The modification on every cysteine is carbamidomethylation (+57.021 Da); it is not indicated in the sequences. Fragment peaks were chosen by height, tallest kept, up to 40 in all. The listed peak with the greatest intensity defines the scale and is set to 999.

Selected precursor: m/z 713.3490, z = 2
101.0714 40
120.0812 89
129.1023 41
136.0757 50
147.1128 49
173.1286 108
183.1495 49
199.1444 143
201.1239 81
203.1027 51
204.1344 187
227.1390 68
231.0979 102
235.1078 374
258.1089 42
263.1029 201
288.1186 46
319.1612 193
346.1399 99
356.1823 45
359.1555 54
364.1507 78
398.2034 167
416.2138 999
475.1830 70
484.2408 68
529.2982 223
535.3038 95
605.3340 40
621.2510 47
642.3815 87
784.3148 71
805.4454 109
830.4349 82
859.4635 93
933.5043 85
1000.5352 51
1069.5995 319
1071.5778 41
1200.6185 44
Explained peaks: 416.21 [y4] | 235.11 [a2] | 529.30 [y5] | 263.10 [b2] | 319.16 [y3] | 204.13 [y2] | 398.20 [y4-18] | 805.45 [y7] | 231.10 [internal TE] | 346.14 [b3-18] | 120.08 [immonium F] | 642.38 [y6] | 933.50 [y8] | 364.15 [b3] | 784.31 [b6] | 475.18 [b4-18] | 359.16 [internal TEQ] | 203.10 [internal TE-28] | 136.08 [immonium Y] | 147.11 [y1] | 621.25 [b5] | 258.11 [internal EQ] | 129.10 [y1-18] | 101.07 [immonium Q]
Suggested sequence: N(deam)FTEQYILPN(deam)GK 0.99
Monoisotopic mass: 1424.6824 Da; Matched intensity: 72%; Cleavages seen: 10 of 11; Taxon: Synechocystis sp.; Observed mass: 1424.683 Da; Order not fixed by the main ion series: N1-F2

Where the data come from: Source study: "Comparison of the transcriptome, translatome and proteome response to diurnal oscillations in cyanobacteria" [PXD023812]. In terms of species, the sample is from Synechocystis sp. PCC 6803 substr. GT-I. The study asks why oscillating transcription under day-night cycles does not translate into oscillating protein levels in cyanobacteria. Synechocystis sp. PCC 6803 was grown in a turbidostat photobioreactor under an artificial sinusoidal day-night light regime and sampled at five diurnal time points in duplicate. The runs are the shotgun proteomics layer of a transcriptome, translatome and proteome comparison. The sample: strain: PCC 6803 substrain GT-I; material: cells; medium: BG-11; setting: turbidostat photobioreactor, artificial day-night light regime, 7% CO2. Proteins were cut into peptides with trypsin. Acquisition: HCD on Q Exactive HF.